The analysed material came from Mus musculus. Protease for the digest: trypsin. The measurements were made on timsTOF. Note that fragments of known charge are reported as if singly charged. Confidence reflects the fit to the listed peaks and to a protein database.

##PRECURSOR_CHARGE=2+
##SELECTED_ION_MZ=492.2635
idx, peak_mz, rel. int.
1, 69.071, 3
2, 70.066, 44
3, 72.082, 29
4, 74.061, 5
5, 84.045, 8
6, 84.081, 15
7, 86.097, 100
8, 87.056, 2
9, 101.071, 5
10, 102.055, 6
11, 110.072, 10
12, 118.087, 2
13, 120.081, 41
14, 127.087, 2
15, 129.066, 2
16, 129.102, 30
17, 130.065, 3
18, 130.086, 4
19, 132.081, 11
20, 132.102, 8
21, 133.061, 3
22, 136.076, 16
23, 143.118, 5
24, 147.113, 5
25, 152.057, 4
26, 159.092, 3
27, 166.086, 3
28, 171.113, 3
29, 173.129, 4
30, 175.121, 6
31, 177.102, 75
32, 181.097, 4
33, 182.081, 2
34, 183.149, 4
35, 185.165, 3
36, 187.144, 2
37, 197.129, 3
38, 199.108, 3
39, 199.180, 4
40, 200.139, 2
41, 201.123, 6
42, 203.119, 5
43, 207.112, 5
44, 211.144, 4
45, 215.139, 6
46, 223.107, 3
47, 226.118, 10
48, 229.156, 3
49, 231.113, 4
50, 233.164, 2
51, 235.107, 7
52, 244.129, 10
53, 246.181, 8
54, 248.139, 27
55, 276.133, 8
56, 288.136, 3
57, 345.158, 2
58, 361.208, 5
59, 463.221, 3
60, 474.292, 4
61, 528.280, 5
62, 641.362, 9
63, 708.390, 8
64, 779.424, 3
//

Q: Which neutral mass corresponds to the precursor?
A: The expression (m/z − 1.00728) × 2 evaluates to 982.512 Da.

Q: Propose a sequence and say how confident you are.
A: FSQFIDVK - secure

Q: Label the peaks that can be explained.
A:
- y1, 147.113
- y2, 246.181
- y3, 361.208
- y4, 474.292
- b2, 235.107
- y1-H2O, 129.102
- y1-NH3, 130.086
- y2-NH3, 229.156
- b3-H2O, 345.158
- a2, 207.112
- immonium V, 72.082
- immonium Q-NH3, 84.045
- immonium K-NH3, 84.081
- immonium L/I, 86.097
- immonium Q, 101.071
- immonium F, 120.081

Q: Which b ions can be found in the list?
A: b2.